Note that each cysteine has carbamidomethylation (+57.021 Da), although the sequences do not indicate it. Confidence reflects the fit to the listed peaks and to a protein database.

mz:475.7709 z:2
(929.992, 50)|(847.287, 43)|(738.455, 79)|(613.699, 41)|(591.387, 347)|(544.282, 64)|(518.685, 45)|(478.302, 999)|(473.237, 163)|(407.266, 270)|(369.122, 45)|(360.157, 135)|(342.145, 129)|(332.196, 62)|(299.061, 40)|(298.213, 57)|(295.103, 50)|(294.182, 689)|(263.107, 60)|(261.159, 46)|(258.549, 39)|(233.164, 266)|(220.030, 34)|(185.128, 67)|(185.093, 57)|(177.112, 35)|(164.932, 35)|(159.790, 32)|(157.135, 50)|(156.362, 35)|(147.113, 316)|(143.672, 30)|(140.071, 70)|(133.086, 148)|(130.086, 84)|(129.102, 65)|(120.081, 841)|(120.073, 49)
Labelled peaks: 147.113 y(1) +K, 294.182 y(2) +F, 407.266 y(3) +L, 478.302 y(4) +A, 591.387 y(5) +L, 738.455 y(6) +F, 360.157 b(3) +[-17.0265]-QTF, 473.237 b(4) +L, 544.282 b(5) +A, 129.102 y(1)-H2O, 130.086 y(1)-NH3, 342.145 b(3)-H2O, 185.093 a(2), 157.135 internal LA-CO, 185.128 internal LA, 233.164 internal FL-CO, 261.159 internal FL, 298.213 internal LAL, 332.196 internal FLA, 120.081 imm(F)
Proposed peptide: [-17.0265]-QTFLALFK
Assignment confidence: 99%
Calculated mass: 949.5273 Da
Mass error: -0.1 ppm
Bond coverage: 6 of 7
Taxon: Trichoplusia ni
Residues whose order the peaks leave open: Q1-T2

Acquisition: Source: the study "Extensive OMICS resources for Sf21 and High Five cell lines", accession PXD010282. Organisms in this study: Spodoptera frugiperda and Trichoplusia ni. Conditions of this sample: strain: High Five; material: cells; extract: tryptic peptides, high pH reversed-phase prefractionated; method: MaxQuant Andromeda peak list, HCD FTMS. Proteolysis: trypsin. Fragment m/z values are singly charged equivalents where a charge could be assigned, and as recorded otherwise.